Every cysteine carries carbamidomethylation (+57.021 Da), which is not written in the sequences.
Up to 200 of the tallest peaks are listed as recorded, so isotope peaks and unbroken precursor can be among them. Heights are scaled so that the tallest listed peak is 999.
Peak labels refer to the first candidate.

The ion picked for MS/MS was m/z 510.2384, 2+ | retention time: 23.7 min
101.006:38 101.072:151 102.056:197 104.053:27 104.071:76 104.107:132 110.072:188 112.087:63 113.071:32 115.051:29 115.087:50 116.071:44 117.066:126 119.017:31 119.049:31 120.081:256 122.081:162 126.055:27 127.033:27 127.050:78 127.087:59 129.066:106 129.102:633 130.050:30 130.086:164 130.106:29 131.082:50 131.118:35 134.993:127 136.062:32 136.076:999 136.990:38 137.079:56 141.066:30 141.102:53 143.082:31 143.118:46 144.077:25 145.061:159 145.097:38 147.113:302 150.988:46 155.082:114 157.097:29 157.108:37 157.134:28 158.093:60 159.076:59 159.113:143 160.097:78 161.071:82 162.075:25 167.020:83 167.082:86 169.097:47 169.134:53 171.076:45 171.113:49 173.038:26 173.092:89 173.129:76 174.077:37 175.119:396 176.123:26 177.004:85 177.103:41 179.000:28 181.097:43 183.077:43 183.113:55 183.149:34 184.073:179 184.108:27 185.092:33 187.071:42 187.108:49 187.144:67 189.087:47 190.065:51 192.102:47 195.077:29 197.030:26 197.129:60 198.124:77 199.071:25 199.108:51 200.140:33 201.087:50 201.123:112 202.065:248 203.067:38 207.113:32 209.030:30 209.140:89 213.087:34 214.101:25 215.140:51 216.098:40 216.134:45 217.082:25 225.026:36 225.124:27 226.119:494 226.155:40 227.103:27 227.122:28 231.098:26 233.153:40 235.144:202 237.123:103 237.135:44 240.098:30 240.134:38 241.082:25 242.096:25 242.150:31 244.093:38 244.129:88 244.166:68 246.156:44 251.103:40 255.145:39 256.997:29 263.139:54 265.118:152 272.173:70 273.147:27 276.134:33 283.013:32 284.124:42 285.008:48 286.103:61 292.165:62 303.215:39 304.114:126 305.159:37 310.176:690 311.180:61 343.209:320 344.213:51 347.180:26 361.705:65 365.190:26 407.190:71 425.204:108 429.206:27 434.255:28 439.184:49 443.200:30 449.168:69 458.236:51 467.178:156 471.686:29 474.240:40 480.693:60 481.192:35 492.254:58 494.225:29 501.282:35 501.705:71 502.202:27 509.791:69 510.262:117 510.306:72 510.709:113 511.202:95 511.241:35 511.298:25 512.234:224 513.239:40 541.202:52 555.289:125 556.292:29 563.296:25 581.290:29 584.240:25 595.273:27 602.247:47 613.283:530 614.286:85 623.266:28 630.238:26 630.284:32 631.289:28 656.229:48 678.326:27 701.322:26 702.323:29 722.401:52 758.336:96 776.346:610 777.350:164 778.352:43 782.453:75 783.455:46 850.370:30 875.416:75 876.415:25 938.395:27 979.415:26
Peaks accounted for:
| m/z | ion |
|---|---|
| 147.113 | y1 |
| 310.176 | y2 |
| 425.204 | y3 |
| 512.234 | y4 |
| 613.283 | y5 |
| 776.346 | y6 |
| 875.416 | y7 |
| 145.061 | b2 |
| 244.129 | b3 |
| 407.190 | b4 |
| 595.273 | b6 |
| 129.102 | y1-H2O |
| 130.086 | y1-NH3 |
| 292.165 | y2-H2O |
| 494.225 | y4-H2O |
| 758.336 | y6-H2O |
| 429.206 | y7-H2O++ |
| 127.050 | b2-H2O |
| 226.119 | b3-H2O |
| 117.066 | a2 |
| 216.134 | a3 |
| 286.103 | int. TSD-H2O |
| 304.114 | int. TSD |
| 467.178 | int. YTSD |
| 136.076 | immonium Y |
| 130.106 | y1-H2O isotope |
| 137.079 | immonium Y isotope |
| 227.122 | b3-H2O isotope |
| 311.180 | y2 isotope |
| 513.239 | y4 isotope |
| 614.286 | y5 isotope |
| 777.350 | y6 isotope |
| 778.352 | y6 2nd isotope |
| 876.415 | y7 isotope |
Peptide: GSVYTSDYK [very strong, 99%]
Formula: C45H66N10O17; Mass error: +1.5 ppm; Explained intensity: 40%; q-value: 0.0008; Stretches of unproven order: G1-S2

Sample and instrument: Organism: Macrostomum lignano. Enzyme used for proteolysis: trypsin. Instrument used: Q Exactive. Fragmentation used: HCD.